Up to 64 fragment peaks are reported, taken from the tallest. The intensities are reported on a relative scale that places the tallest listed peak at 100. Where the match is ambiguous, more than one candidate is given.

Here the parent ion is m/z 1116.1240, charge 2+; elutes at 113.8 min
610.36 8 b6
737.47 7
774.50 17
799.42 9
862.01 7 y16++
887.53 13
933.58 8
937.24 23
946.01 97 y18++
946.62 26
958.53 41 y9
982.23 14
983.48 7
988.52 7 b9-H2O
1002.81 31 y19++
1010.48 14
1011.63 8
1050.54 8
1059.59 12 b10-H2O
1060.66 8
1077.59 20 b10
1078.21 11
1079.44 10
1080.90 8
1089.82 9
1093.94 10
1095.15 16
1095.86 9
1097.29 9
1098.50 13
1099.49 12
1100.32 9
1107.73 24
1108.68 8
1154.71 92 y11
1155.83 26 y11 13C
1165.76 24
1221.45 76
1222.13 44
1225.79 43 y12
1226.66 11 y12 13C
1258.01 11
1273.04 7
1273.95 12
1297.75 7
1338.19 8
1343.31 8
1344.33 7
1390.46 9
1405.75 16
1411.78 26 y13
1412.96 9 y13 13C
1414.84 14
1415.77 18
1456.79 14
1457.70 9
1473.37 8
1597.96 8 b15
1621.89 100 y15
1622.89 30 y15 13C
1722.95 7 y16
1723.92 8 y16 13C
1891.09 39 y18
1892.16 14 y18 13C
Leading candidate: NILPATPIWAPVPNLSAELSK
Confidence: almost certain
Runners-up: none in contention
PTMs: none; Formula: C104H167N25O29; Monoisotopic mass: 2230.2362 Da; Mass error: -1.2 ppm; Intensity explained: 51%; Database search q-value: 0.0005; Organism: Rattus norvegicus; Neutral mass: 2230.233 Da; Order not shown by the fragments: N1-I2, P4-A5, P7-I8, P11-V12, P13-L15, S16-K21

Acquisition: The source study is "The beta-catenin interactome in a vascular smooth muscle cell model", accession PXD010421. The biological material was derived from Rattus norvegicus. Experimental condition: strain: A10 (ATCC CRL-1476); material: aortic vascular smooth muscle cells; medium: high glucose DMEM with 10% fetal bovine serum; treatment: anti-beta-catenin antibody pull-down; extract: immunoprecipitate eluate. The proteins underwent trypsin digestion. Acquisition details: instrument LTQ Orbitrap Elite, fragmentation CID. The fragment scans are low resolution (about ±0.5 m/z).